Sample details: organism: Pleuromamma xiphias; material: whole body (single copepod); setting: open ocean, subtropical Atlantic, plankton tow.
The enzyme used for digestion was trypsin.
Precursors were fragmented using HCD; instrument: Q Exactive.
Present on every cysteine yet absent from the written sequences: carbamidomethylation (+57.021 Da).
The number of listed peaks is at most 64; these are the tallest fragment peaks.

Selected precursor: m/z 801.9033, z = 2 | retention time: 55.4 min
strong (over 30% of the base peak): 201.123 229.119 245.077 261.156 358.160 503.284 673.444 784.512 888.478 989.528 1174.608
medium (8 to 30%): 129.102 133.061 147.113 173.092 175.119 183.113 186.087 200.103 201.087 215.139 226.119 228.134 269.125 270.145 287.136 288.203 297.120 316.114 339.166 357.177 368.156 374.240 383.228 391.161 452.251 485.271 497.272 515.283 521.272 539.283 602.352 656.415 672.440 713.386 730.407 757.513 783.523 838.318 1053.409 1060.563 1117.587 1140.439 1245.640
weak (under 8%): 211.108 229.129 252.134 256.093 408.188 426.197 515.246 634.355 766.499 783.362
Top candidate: LDEAGGATASQVELNK (prob. 90%)
Mods: none
Formula: C66H111N19O27
Monoisotopic mass: 1601.7897 Da
Precursor error: +1.5 ppm
Explained intensity: 48%
Bond coverage: 13 of 15
Order taken from the database: L1-D2, A9-S10
Ion assignments: y1-H2O at 129.102, y1 at 147.113, AGG internal at 186.087, a2 at 201.123, b2-H2O at 211.108, b2 at 229.119, y2 at 261.156, ASQ-H2O internal at 269.125, ASQ internal at 287.136, DEA internal at 316.114, QVE-H2O internal at 339.166, QVE internal at 357.177, b3 at 358.160, y3 at 374.240, y4-H2O at 485.271, y4 at 503.284, y5 at 602.352, y6-NH3 at 713.386, y6 at 730.407, y8 at 888.478, y9 at 989.528, y10 at 1060.563, y11 at 1117.587, y12 at 1174.608, y13 at 1245.640